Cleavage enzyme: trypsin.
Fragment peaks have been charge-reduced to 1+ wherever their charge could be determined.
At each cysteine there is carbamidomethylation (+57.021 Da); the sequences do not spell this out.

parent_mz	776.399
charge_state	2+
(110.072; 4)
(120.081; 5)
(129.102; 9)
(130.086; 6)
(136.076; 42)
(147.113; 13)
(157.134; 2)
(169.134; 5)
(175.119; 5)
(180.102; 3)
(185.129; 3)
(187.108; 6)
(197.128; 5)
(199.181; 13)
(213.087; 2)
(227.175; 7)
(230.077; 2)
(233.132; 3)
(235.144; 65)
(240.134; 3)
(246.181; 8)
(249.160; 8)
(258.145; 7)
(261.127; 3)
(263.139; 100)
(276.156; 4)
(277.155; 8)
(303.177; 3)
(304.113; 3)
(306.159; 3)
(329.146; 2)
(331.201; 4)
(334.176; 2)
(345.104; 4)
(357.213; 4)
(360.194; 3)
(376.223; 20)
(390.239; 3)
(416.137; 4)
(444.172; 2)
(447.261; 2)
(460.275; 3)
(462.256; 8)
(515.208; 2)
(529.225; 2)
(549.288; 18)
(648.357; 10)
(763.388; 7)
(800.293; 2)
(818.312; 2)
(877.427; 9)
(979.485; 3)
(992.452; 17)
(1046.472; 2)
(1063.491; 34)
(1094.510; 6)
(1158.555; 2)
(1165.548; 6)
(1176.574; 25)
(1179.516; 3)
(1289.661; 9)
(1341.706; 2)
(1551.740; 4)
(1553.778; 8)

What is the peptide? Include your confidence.
VYILADNDVSSEVK, very high, 99%

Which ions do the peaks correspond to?
263.139 -> b2, 235.144 -> a2, 136.076 -> imm Y, 1063.491 -> y10, 1176.574 -> y11, 376.223 -> b3, 549.288 -> y5, 992.452 -> y9, 147.113 -> y1, 199.181 -> int. IL-CO, 648.357 -> y6, 877.427 -> y8, 1289.661 -> y12, 129.102 -> y1-H2O, 249.160 -> int. YI-CO, 462.256 -> y4, 246.181 -> y2, 277.155 -> int. YI, 227.175 -> int. IL, 763.388 -> y7, 130.086 -> y1-NH3, 187.108 -> int. VS, 345.104 -> int. DND, 357.213 -> y3-H2O, 390.239 -> int. YIL, 185.129 -> int. LA, 304.113 -> int. SSE, 157.134 -> int. LA-CO, 230.077 -> int. DN, 329.146 -> int. NDV, 444.172 -> int. DNDV, 1158.555 -> y11-H2O, 1046.472 -> y10-NH3

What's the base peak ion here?
The ion observed at m/z 263.139 is b2. It represents the first 2 residues (VY), charge 1+.